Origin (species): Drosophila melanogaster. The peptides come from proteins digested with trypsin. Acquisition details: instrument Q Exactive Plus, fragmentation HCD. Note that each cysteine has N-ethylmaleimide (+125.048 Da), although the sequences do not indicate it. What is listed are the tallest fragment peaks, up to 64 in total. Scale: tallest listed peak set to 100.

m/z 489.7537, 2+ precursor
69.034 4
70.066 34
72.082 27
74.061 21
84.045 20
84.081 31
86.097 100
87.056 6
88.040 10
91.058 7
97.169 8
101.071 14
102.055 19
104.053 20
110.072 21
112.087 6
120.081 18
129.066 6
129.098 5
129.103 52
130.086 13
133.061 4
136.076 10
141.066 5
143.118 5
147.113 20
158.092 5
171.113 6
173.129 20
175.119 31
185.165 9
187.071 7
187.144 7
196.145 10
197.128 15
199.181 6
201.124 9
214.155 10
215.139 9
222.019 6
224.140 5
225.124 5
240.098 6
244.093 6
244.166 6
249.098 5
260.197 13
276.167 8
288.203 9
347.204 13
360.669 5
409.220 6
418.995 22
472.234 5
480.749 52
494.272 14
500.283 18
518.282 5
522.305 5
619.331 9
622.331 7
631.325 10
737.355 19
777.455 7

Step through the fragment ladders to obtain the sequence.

Precursor m/z = 489.7537, charge = 2+, neutral mass = 977.493 Da.

We read the y series from the C-terminus, starting from water plus a proton (19.018):
y1 175.119: +156.101 = R
y2 276.167: +101.048 = T
y3 347.204: +71.037 = A
y4 494.272: +147.068 = F
y5 622.331: +128.059 = Q
y6 737.355: +115.024 = D
From the end of the y ladder to the whole peptide (MH+): 241.15 = maybe L/I + Q; order not shown

The steps fix [gap 241.15]DQFATR, where a mass stands for residues that they leave open.

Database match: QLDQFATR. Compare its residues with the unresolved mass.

QL weighs 241.143, for the gap of 241.15.
Its calculated mass is 977.493 Da, and the precursor gives 977.493.

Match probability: 99%
Labelled peaks: [(74.061, "imm(T)"), (84.045, "imm(Q-NH3)"), (86.097, "imm(L/I)"), (88.040, "imm(D)"), (101.071, "a1"), (112.087, "imm(R-NH3)"), (120.081, "imm(F)"), (158.092, "y1-NH3"), (175.119, "y1"), (214.155, "a2"), (224.140, "b2-H2O"), (225.124, "b2-NH3"), (276.167, "y2"), (347.204, "y3"), (360.669, "y6-NH3++"), (480.749, "p-H2O++"), (494.272, "y4"), (622.331, "y5"), (737.355, "y6")]
Looks chimeric with: IRTEMSETEEIK/3 at m/z 489.25, with y1 147.113, y2 260.197, b4 500.283, y4 518.282, y5 619.331, b5 631.325